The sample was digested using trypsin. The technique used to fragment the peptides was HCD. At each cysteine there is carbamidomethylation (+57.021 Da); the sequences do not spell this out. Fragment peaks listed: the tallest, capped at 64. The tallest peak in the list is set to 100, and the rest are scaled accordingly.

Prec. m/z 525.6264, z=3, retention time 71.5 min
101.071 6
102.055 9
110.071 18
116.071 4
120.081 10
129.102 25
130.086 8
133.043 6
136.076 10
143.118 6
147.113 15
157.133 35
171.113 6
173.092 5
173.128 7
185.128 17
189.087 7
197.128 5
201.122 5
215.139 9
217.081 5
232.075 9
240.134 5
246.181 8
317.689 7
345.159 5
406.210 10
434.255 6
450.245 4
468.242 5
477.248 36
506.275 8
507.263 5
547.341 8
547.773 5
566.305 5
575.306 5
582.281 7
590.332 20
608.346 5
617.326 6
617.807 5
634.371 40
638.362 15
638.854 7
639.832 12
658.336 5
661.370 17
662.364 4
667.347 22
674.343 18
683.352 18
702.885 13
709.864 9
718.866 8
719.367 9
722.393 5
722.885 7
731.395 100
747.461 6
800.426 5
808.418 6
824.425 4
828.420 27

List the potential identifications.
1. IGEERATAISLMRK [99%]

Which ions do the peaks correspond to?
147.113 (y(1)), 434.255 (y(3)), 547.341 (y(4)), 634.371 (y(5)), 317.689 (y(5)++), 747.461 (y(6)), 638.362 (y(11)++), 702.885 (y(12)++), 731.395 (y(13)++), 171.113 (b(2)), 828.420 (b(8)), 129.102 (y(1)-H2O), 130.086 (y(1)-NH3), 722.393 (y(13)-H2O++), 722.885 (y(13)-NH3++), 143.118 (a(2)), 800.426 (a(8)), 102.055 (imm. E)

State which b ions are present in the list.
b2 and b8.

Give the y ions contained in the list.
y1, y3, y4, y5, y6, y11, y12 and y13.

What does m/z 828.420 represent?
m/z 828.420, ion b(8), the first 8 residues (IGEERATA), charge 1+.

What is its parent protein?
Transcription elongation factor SPT5 (SUPT5H, O00267), residues 186 to 199.